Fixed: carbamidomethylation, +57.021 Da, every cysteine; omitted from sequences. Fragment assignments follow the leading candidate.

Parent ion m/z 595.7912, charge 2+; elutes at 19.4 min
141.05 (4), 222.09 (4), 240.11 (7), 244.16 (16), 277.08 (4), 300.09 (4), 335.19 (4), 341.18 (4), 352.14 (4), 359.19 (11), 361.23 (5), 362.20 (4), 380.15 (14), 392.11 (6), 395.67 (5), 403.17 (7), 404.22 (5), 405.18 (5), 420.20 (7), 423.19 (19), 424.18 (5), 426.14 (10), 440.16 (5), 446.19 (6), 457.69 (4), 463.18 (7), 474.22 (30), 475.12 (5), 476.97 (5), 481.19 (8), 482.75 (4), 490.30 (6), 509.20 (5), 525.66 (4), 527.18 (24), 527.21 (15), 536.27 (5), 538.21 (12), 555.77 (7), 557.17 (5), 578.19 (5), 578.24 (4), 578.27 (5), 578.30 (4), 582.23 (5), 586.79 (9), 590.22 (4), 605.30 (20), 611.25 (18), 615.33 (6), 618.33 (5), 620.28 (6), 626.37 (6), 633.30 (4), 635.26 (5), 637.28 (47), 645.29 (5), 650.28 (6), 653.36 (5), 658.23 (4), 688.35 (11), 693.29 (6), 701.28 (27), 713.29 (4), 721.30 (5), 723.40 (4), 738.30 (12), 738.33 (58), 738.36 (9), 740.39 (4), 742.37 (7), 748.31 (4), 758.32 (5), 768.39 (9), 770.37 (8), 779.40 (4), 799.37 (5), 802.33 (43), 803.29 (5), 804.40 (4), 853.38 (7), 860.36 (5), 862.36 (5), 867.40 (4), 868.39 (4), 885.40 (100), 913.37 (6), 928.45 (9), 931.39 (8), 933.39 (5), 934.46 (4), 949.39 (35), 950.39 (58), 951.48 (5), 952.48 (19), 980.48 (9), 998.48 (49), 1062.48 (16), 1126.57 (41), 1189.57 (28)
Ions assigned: 423.19 y(3) +M(ox)EK | 538.21 y(4) +D | 701.28 y(5) +Y | 802.33 y(6) +T | 949.39 y(7) +F | 1062.48 y(8) +I | 490.30 b(4) | 653.36 b(5) +Y | 768.39 b(6) +D | 359.19 y(3)-CH4SO | 474.22 y(4)-CH4SO | 637.28 y(5)-CH4SO | 738.33 y(6)-CH4SO | 885.40 y(7)-CH4SO | 931.39 y(7)-H2O | 998.48 y(8)-CH4SO | 740.39 a(6) | 586.79 prec-H2O^2
Possible sequences:
- KIFTYDM(ox)EK	0.99
Modified residues: oxidation on M7; Elemental formula: C54H83N11O17S; Share of listed intensity explained: 43%; Precursor neutral mass: 1189.568 Da; Stretches of unproven order: M7-K9

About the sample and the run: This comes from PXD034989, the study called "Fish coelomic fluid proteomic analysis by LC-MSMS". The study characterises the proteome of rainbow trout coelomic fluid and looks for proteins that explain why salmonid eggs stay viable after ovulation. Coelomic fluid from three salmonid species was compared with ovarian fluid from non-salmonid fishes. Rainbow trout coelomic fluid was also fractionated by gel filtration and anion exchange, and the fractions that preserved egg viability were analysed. The digestion used trypsin. These spectra were measured on timsTOF Pro.